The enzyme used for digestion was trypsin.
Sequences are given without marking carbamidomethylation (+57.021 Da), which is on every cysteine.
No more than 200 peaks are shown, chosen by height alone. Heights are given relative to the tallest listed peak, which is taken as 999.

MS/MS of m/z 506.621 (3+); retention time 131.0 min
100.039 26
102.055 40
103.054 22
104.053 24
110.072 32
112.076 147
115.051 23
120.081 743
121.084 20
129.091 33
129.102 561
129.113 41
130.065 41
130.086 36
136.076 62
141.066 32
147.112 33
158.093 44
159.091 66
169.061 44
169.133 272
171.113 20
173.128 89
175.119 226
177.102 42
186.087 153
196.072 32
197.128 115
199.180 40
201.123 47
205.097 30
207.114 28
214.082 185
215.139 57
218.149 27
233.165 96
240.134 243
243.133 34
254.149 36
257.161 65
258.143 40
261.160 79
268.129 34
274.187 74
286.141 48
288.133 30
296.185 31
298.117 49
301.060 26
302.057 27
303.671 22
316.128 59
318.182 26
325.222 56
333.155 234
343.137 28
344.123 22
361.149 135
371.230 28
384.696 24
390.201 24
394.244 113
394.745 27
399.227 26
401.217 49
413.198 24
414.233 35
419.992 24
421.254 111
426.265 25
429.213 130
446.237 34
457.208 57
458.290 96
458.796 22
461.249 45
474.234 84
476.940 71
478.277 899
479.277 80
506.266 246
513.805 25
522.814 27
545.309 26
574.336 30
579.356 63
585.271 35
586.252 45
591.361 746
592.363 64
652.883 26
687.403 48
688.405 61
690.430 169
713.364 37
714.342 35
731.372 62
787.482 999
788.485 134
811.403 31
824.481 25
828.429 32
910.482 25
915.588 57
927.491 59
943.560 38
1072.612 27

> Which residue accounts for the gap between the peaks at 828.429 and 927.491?
Subtraction gives 99.062, which matches the residue mass of valine (V) (99.068).

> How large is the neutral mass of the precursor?
Neutral mass: 1516.841 Da; formula: (m/z − 1.00728) × 3.

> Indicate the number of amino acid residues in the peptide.
Length: 13 residues.

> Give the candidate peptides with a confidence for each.
1) (+27.99)-ANFLEKPVLGFVR | fairly high, 85%
2) anything else | very low, 15%

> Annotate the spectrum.
175.119	y1
274.187	y2
421.254	y3
478.277	y4
591.361	y5
296.185	y5++
690.430	y6
787.482	y7
394.244	y7++
458.290	y8++
522.814	y9++
579.356	y10++
100.039	b1
214.082	b2
361.149	b3
474.234	b4
731.372	b6
828.429	b7
927.491	b8
158.093	y1-NH3
257.161	y2-NH3
461.249	y4-NH3
574.336	y5-NH3
513.805	y9-H2O++
196.072	b2-H2O
343.137	b3-H2O
344.123	b3-NH3
457.208	b4-NH3
585.271	b5-H2O
586.252	b5-NH3
713.364	b6-H2O
714.342	b6-NH3
811.403	b7-NH3
186.087	a2
333.155	a3
446.237	a4
169.133	internal-PV-CO
171.113	internal-LG
177.102	internal-GF-CO
197.128	internal-PV
205.097	internal-GF
215.139	internal-LE-CO
233.165	internal-FL-CO
240.134	internal-EK-H2O
243.133	internal-LE
258.143	internal-EK
261.160	internal-FL
318.182	internal-LGF
325.222	internal-KPV
371.230	internal-LEK
390.201	internal-FLE
102.055	imm(E)
120.081	imm(F)
129.113	imm(R)
121.084	imm(F) iso1
394.745	y7++ iso1
479.277	y4 iso1
592.363	y5 iso1
788.485	y7 iso1

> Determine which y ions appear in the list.
y1, y2, y3, y4, y5, y6, y7, y8, y9 and y10.

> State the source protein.
Band 3 anion transport protein (Slc4a1, P04919), residues 247 to 259.